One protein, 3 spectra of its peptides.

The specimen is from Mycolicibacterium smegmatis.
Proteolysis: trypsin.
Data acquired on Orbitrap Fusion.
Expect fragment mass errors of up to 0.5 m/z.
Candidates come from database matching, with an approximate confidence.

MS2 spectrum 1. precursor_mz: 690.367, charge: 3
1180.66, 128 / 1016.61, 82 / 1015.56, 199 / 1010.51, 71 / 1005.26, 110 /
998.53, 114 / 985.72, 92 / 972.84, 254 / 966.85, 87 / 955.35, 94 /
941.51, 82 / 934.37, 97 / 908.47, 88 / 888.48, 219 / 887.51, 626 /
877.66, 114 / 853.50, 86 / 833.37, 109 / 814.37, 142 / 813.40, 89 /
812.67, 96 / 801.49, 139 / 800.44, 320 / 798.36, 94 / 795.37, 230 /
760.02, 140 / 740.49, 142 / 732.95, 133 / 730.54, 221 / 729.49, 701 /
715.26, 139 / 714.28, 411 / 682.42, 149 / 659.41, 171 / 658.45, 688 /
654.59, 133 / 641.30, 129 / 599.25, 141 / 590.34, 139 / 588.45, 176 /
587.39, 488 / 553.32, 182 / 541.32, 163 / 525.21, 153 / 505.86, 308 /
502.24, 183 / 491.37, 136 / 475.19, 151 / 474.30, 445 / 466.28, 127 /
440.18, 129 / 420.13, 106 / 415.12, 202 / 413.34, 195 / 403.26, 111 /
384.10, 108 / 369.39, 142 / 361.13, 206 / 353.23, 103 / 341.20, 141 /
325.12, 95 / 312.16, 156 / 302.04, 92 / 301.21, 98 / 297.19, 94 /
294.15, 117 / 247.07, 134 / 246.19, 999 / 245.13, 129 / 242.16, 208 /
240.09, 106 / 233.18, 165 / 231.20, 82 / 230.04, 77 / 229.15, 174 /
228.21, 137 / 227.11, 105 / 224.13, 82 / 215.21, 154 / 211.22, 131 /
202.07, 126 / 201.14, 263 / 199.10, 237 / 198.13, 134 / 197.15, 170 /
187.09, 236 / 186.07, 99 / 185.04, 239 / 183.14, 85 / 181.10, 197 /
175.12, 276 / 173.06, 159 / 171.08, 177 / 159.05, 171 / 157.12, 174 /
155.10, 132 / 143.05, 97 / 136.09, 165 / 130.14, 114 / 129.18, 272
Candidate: GALPTLTADDVQSAAALIDAR (secure)
Ions assigned: 129.18: b2 | 157.12: y1-H2O | 175.12: y1 | 224.13: b3-H2O | 228.21: y2-H2O | 229.15: y2-NH3 | 242.16: b3 | 246.19: y2 | 361.13: y3 | 440.18: b5 | 474.30: y4 | 475.19: y4 isotope | 553.32: b6 | 587.39: y5 | 588.45: y5 isotope | 658.45: y6 | 659.41: y6 isotope | 729.49: y7 | 730.54: y7 isotope | 800.44: y8 | 801.49: y8 isotope | 887.51: y9 | 888.48: y9 isotope | 1015.56: y10 | 1016.61: y10 isotope

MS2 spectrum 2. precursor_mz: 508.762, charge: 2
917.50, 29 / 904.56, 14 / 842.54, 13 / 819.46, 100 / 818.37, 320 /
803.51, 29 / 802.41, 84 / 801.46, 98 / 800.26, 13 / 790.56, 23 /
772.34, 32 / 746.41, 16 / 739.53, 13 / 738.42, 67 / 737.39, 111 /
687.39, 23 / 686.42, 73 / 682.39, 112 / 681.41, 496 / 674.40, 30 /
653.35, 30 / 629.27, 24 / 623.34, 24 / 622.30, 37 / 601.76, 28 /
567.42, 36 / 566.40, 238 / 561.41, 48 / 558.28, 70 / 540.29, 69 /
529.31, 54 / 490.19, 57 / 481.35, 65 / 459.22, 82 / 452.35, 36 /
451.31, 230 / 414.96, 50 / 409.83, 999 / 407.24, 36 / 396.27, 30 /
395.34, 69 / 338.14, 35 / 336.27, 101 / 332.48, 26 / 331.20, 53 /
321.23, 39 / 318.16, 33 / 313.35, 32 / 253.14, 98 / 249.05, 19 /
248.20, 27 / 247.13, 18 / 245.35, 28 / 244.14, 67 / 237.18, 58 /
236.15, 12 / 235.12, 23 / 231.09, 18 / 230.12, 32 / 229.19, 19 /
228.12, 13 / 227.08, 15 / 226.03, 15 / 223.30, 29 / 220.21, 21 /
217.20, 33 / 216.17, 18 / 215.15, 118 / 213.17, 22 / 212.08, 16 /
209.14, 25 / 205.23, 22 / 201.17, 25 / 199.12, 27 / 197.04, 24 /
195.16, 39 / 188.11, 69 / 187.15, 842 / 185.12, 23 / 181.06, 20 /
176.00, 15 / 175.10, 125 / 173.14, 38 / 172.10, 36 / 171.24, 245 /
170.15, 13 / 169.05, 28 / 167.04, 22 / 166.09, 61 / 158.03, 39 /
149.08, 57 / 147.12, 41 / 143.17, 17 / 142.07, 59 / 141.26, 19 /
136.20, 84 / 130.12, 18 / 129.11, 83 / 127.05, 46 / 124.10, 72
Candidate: VVHDDLYR (secure)
Ions assigned: 136.20: imm. Y | 171.24: a2 | 175.10: y1 | 199.12: b2 | 318.16: b3-H2O | 321.23: y2-NH3 | 336.27: b3 | 409.83: y6 2+ | 451.31: y3 or b4 | 459.22: y7 2+ | 566.40: y4 | 567.42: y4 isotope | 681.41: y5 | 682.39: y5 isotope | 801.46: y6-NH3 | 818.37: y6 | 819.46: y6 isotope | 917.50: y7

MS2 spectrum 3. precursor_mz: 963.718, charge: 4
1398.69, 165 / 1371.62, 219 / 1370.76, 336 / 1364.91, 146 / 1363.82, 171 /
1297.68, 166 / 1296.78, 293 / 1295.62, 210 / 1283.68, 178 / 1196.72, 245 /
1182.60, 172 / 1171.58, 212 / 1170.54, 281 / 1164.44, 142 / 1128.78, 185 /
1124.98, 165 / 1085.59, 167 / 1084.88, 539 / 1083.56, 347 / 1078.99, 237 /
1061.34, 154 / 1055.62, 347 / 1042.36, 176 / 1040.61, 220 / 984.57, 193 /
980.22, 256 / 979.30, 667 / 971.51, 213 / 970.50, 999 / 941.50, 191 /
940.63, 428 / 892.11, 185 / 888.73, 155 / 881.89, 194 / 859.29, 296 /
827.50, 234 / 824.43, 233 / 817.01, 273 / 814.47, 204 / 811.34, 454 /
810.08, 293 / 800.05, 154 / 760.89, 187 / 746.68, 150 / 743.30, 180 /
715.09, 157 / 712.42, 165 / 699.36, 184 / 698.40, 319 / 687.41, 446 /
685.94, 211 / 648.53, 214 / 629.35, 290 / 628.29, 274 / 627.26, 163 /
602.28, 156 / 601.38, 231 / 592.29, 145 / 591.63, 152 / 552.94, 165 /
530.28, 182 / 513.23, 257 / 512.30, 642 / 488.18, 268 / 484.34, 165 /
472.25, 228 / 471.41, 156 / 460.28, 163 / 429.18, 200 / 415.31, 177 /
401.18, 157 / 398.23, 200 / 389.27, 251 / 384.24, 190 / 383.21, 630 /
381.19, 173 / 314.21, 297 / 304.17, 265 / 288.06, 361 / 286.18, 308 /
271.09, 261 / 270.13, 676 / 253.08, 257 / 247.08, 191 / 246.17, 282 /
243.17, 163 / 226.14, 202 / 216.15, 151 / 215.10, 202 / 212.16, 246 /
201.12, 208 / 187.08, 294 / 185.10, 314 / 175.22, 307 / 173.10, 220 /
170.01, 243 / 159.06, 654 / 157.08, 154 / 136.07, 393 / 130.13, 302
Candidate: WTLAEPNGEQAYLDGHLPGAVYVSLDDELADHTVR (secure)
Ions assigned: 136.07: imm. Y | 159.06: imm. W | 175.22: y1 | 270.13: b2-H2O | 288.06: b2 | 383.21: b3-H2O | 384.24: b3-H2O isotope | 401.18: b3 | 472.25: b4 | 512.30: y4 | 513.23: y4 isotope | 601.38: b5 | 627.26: y5 | 698.40: y6 or b6 | 811.34: y7 | 892.11: b16 2+ | 940.63: y8 | 941.50: y8 isotope | 979.30: y18 2+ | 1055.62: y9 | 1061.34: b20 2+ | 1084.88: y30 3+ | 1170.54: y10 | 1171.58: y10 isotope | 1283.68: y11 | 1363.82: y25 2+ | 1370.76: y12 | 1371.62: y12 isotope

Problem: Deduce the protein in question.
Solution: Sulfurtransferase (MSMEG_3238, A0QXB3).

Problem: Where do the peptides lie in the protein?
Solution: WTLAEPNGEQAYLDGHLPGAVYVSLDDELADHTVR (32-66), VVHDDLYR (151-158), GALPTLTADDVQSAAALIDAR (159-179).

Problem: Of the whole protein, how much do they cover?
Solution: The covered part amounts to 64 of 286 residues (22%).